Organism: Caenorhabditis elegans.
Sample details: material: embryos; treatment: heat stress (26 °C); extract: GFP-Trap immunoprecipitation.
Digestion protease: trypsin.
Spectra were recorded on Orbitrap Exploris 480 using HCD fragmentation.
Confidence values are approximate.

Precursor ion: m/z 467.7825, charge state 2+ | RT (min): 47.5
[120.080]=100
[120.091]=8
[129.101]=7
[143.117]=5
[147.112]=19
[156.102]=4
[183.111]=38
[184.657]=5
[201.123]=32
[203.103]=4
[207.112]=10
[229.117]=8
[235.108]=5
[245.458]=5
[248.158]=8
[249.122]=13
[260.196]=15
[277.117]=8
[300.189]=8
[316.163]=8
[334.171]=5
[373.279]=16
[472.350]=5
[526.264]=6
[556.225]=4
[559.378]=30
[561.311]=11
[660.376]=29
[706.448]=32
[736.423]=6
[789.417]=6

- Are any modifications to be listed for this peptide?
  None.

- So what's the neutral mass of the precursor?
  The calculation (m/z − 1.00728) × 2 returns 933.550 Da.

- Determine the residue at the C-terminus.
  That is lysine (K).

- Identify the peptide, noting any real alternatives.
  EVFSVLLK [0.99]

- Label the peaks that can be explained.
  120.080: imm F, 129.101: y1-H2O+, 147.112: y1+, 201.123: a2+, 207.112: int(FS-CO), 229.117: b2+, 235.108: int(FS), 260.196: y2+, 300.189: int(SVL), 373.279: y3+, 472.350: y4+, 559.378: y5+, 706.448: y6+

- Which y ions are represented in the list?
  y1, y2, y3, y4, y5 and y6.

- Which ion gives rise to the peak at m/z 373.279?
  The annotation at m/z 373.279 is y3+, which stands for the last 3 residues (LLK), charge 1+.

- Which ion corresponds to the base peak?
  It is imm F at m/z 120.080: the immonium ion of phenylalanine.